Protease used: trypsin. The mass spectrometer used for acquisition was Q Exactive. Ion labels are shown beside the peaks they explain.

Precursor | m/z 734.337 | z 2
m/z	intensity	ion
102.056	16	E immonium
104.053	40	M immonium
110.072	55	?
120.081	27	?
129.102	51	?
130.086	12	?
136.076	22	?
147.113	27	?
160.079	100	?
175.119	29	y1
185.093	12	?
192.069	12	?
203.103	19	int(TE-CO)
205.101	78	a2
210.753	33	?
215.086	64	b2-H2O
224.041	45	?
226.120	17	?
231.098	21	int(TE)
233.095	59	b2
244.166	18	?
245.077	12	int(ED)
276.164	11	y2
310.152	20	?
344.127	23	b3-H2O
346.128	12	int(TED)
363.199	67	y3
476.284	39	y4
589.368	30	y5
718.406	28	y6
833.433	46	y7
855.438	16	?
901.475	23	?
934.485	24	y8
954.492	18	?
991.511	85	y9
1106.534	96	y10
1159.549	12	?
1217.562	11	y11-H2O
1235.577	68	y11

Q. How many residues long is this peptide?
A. Peptide length = 13 residues.

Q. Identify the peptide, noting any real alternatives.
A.
* MTEDGTDEIISTR | 0.99

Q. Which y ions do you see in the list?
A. y1, y2, y3, y4, y5, y6, y7, y8, y9, y10 and y11.

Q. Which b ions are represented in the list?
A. b2.

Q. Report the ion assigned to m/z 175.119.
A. It is y1 at m/z 175.119: the last residue (R), charge 1+.